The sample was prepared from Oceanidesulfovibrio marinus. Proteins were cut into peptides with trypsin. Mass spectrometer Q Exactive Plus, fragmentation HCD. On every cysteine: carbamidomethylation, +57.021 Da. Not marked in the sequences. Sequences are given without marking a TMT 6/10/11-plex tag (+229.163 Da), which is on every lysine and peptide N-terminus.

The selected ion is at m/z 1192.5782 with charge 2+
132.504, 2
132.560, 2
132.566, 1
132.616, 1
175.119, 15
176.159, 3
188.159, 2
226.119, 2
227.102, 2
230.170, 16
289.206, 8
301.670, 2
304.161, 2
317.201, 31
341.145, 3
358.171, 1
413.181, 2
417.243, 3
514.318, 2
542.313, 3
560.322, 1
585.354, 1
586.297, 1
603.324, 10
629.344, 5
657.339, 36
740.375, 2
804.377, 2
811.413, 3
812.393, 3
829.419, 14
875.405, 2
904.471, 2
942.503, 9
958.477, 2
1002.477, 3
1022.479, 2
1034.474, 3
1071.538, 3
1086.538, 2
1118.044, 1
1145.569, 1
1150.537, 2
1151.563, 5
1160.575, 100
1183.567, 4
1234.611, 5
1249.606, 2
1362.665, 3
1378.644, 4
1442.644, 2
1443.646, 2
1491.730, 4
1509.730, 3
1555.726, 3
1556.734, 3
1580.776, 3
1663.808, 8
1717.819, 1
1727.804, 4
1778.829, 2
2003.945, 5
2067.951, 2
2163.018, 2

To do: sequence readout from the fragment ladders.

With a charge of 2+, the precursor at m/z 1192.5782 amounts to 2383.142 Da as a neutral molecule.

Reading from the C-terminal end, the y series starts at water plus a proton (19.018):
y1 175.119: +156.101 = R
y2 304.161: +129.042 = E
y3 417.243: +113.082 = L/I
y4 603.324: +186.081 = W
y6 829.419: +226.095 = a gap that fits E + P (order open)
y7 942.503: +113.084 = L/I
y8 1071.538: +129.035 = E
y9 1234.611: +163.073 = Y
y10 1362.665: +128.054 = Q
y11 1509.730: +147.065 = F
y12 1580.776: +71.046 = A
y13 1727.804: +147.028 = M(+15.99)
y 2067.951: +340.147 = unidentified residues
MH+ minus the last y ion: 316.20 = S with the terminal +229.16

Reading from the N-terminal end, the b series starts at a proton (1.007):
b1 317.201: +316.194 = S with the terminal +229.16
b3 542.313: +225.112 = a gap that fits P + Q (order open)
b4 657.339: +115.026 = D
b5 804.377: +147.038 = M(+15.99)
b6 875.405: +71.028 = A
b7 1022.479: +147.074 = F
b8 1150.537: +128.058 = Q
b10 1442.644: +292.107 = a gap that fits E + Y (order open)
b11 1555.726: +113.082 = L/I

Together the steps give S[225.112]DM[Oxidation]AFQYEL[226.095]WLER, with each open stretch written as its mass. Read L as L or I.

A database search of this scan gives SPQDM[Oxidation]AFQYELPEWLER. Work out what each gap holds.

225.112 Da is PQ, whose residues add up to 225.111.
226.095 Da is PE, whose residues add up to 226.095.
The whole peptide comes to 2383.136 Da, against 2383.142 measured.

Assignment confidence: almost certain, 99%
Identified fragments: 175.119 -> y1 +R, 304.161 -> y2 +E, 417.243 -> y3 +L, 603.324 -> y4 +W, 829.419 -> y6 +PE, 942.503 -> y7 +L, 1071.538 -> y8 +E, 1234.611 -> y9 +Y, 1362.665 -> y10 +Q, 1509.730 -> y11 +F, 1580.776 -> y12 +A, 1727.804 -> y13 +M[Oxidation], 2067.951 -> y16 +PQD, 1034.474 -> y16++, 317.201 -> b1 +S, 542.313 -> b3 +PQ, 657.339 -> b4 +D, 804.377 -> b5 +M[Oxidation], 875.405 -> b6 +A, 1022.479 -> b7 +F, 1150.537 -> b8 +Q, 1442.644 -> b10 +YE, 1555.726 -> b11 +L, 586.297 -> y4-NH3, 811.413 -> y6-H2O, 812.393 -> y6-NH3, 1491.730 -> y11-H2O, 1663.808 -> y13-CH4SO, 1778.829 -> y14-CH4SO, 2003.945 -> y16-CH4SO, 1002.477 -> y16-CH4SO++, 740.375 -> b5-CH4SO, 958.477 -> b7-CH4SO, 1086.538 -> b8-CH4SO, 1249.606 -> b9-CH4SO, 1378.644 -> b10-CH4SO, 1717.819 -> b13-CH4SO, 289.206 -> a1, 514.318 -> a3, 629.344 -> a4, 1160.575 -> p-CH4SO++, 1183.567 -> p-H2O++, 226.119 -> PQ internal, 227.102 -> PE internal, 341.145 -> PQD internal, 413.181 -> PEW internal, 230.170 -> whole tag, 1443.646 -> b10 isotope, 1556.734 -> b11 isotope